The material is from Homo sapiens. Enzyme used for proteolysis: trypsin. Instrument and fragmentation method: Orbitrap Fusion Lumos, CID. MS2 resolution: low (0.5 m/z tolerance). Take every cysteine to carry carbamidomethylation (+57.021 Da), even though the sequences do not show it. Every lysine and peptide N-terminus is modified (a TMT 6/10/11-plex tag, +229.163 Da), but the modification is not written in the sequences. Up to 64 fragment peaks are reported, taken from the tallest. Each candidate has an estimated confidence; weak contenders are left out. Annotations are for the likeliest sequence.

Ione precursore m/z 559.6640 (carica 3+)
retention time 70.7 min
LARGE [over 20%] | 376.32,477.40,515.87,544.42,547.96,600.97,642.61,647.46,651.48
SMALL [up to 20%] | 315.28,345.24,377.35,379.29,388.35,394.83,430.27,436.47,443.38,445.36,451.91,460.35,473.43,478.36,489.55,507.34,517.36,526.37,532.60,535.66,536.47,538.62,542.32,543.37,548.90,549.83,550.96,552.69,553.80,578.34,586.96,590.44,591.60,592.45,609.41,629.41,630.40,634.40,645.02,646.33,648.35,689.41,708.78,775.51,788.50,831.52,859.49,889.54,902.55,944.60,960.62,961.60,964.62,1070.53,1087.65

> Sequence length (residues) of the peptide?
11 residues in total.

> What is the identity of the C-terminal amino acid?
K, that is, lysine.

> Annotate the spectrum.
376.32 -> y1, 477.40 -> y2, 590.44 -> y3, 647.46 -> y4, 775.51 -> y5, 388.35 -> y5^2, 889.54 -> y6, 445.36 -> y6^2, 443.38 -> b2, 542.32 -> b3, 689.41 -> b4, 788.50 -> b5, 394.83 -> b5^2, 902.55 -> b6, 451.91 -> b6^2, 515.87 -> b7^2, 1087.65 -> b8, 544.42 -> b8^2, 600.97 -> b9^2, 651.48 -> b10^2, 460.35 -> y2-NH3, 629.41 -> y4-H2O, 642.61 -> b10-H2O^2, 553.80 -> p-H2O^3, 377.35 -> y1 M+1, 478.36 -> y2 M+1, 543.37 -> b3 M+1, 591.60 -> y3 M+1, 648.35 -> y4 M+1

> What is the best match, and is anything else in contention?
NVVM(ox)VNQGLTK [high]

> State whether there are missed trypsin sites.
Count: 0.

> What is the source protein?
G2/mitotic-specific cyclin-B1 (CCNB1, P14635), residues 386 to 396.

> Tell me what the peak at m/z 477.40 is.
m/z 477.40 represents y2, namely the last 2 residues (TK), charge 1+.

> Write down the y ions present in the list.
y1, y2, y3, y4, y5 and y6.